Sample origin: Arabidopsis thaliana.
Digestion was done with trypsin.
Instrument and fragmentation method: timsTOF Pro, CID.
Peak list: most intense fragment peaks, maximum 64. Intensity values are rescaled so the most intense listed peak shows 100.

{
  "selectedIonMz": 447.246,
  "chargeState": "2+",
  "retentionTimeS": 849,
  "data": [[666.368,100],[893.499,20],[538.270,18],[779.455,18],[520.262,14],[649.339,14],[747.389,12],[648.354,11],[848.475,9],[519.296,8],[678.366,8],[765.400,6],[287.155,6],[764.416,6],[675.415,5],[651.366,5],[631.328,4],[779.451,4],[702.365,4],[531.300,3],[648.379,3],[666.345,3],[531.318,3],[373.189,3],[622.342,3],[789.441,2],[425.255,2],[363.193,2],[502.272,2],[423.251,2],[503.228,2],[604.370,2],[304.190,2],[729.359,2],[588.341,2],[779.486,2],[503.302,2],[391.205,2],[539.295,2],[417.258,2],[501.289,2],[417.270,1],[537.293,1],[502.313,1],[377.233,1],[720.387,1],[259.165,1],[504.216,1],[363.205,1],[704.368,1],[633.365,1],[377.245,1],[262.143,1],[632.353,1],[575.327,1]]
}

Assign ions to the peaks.
* 262.143 = y2
* 363.193 = y3
* 373.189 = int. RTD
* 501.289 = y4-H2O
* 502.272 = y4-NH3
* 519.296 = y4
* 520.262 = int. FRTD
* 531.318 = b4
* 632.353 = b5
* 648.354 = y5-H2O
* 649.339 = y5-NH3
* 666.368 = y5
* 747.389 = b6
* 779.451 = y6
* 893.499 = prec

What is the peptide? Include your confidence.
1. (+57.02)-GIFRTDK, very likely